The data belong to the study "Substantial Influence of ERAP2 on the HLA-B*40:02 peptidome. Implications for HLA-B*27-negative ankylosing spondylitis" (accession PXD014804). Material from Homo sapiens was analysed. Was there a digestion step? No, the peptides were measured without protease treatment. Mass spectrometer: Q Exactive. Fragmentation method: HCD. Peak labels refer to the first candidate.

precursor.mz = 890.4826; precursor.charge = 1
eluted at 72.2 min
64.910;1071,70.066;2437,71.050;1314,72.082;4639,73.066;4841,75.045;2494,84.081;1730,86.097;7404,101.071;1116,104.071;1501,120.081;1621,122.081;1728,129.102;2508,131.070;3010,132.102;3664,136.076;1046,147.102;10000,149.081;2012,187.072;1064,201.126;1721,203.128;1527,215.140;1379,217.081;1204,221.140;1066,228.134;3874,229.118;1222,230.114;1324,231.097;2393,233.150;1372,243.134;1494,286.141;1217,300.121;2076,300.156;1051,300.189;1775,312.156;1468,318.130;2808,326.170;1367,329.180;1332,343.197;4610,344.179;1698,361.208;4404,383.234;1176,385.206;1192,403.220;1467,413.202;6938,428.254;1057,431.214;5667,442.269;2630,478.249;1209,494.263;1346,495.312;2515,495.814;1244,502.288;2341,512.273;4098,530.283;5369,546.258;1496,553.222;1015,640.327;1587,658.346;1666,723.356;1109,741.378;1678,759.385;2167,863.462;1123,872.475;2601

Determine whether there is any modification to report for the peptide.
None to report.

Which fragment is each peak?
72.082 → imm V
86.097 → imm L/I
101.071 → imm Q
132.102 → y1+
215.140 → y2-H2O+
217.081 → int ES
228.134 → int VQ
230.114 → int QT
231.097 → b2+
233.150 → y2+
318.130 → b3+
329.180 → int VQT
343.197 → y3-H2O+
361.208 → y3+
403.220 → a4+
413.202 → b4-H2O+
431.214 → b4+
442.269 → y4-H2O+
502.288 → a5+
512.273 → b5-H2O+
530.283 → b5+
640.327 → b6-H2O+
658.346 → b6+
741.378 → b7-H2O+
759.385 → b7+
872.475 → p-H2O+

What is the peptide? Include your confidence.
{"TESLVQTL": "very high"}